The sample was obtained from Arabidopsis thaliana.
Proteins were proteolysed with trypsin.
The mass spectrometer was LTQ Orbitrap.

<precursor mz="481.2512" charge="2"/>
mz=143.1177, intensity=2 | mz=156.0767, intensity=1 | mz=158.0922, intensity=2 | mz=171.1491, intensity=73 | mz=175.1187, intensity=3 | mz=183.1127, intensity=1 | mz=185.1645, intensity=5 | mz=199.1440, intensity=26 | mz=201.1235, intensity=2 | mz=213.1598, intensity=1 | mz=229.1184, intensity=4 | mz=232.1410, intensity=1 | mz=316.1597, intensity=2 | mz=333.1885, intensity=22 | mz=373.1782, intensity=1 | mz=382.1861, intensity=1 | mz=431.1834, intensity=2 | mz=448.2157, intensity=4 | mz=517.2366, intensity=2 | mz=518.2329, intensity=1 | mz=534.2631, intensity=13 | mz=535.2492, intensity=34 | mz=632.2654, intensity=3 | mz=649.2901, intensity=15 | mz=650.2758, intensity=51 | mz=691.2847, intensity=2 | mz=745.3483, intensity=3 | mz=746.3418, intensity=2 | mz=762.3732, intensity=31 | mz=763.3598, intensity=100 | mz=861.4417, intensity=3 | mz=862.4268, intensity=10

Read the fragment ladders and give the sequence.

Neutral mass 960.488 Da (precursor m/z 481.2512, 2+).

y ions, from the C-terminus, starting at water plus a proton (19.018):
y1 175.1187: +156.1009 = R
y2 232.1410: +57.0223 = G
y3 333.1885: +101.0475 = T
y4 448.2157: +115.0272 = a gap consistent with D
y5 535.2492: +87.0335 = S
y6 650.2758: +115.0266 = D
y7 763.3598: +113.0840 = L/I
y8 862.4268: +99.0670 = V
Last y ion to whole peptide (MH+): 99.07 = V

These singly charged ions give only part of the sequence: VVLDS(115.0272 Da)TGR. Mass does not tell L from I, so L stands for either.

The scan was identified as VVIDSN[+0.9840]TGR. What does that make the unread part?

115.0272: N[+0.9840], 115.027 by calculation
The whole peptide comes to 960.488 Da, against 960.488 measured.

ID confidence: 99%
What each peak is:
y1-17	158.09
a2	171.15
y1	175.12
int. VI-28	185.16
b2	199.14
int. ID-28	201.12
int. VI	213.16
int. ID	229.12
y2	232.14
y3-17	316.16
y3	333.19
y7-18^2	373.18
y7^2	382.19
y4	448.22
y5-18	517.24
y5	535.25
y6-18	632.27
y6	650.28
y7-18	745.35
y7	763.36
y8	862.43